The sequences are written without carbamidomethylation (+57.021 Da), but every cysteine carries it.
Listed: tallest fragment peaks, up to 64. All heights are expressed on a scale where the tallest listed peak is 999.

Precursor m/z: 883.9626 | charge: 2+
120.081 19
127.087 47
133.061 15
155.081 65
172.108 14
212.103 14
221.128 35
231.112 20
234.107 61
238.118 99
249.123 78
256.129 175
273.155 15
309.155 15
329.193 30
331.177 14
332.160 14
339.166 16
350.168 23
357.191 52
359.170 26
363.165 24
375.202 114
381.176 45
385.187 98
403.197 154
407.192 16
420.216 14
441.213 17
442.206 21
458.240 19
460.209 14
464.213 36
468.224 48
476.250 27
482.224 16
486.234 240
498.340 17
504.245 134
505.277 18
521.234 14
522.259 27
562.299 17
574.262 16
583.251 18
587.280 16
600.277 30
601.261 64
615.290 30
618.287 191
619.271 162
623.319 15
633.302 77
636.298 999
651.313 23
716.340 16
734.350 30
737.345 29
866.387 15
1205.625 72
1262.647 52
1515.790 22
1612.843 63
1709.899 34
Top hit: GPPGPVGPPGLTGPAGEPGR
Confidence: 90%
Modified residues: none
Formula: C78H123N23O24
Calculated mass: 1765.9111 Da
Precursor error: -0.3 ppm
Intensity explained: 12%
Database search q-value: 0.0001
Identified fragments: 127.087 is a2, 155.081 is b2, 309.155 is b4, 329.193 is y3, 441.213 is y4-NH3, 458.240 is y4, 505.277 is b6, 562.299 is b7, 623.319 is y14-NH3++, 1205.625 is y13, 1262.647 is y14, 1515.790 is y17, 1612.843 is y18, 1709.899 is y19

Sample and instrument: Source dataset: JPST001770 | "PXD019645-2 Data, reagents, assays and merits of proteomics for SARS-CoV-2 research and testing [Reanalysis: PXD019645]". The digest was prepared with trypsin. Mass spectrometer: Orbitrap Fusion Lumos.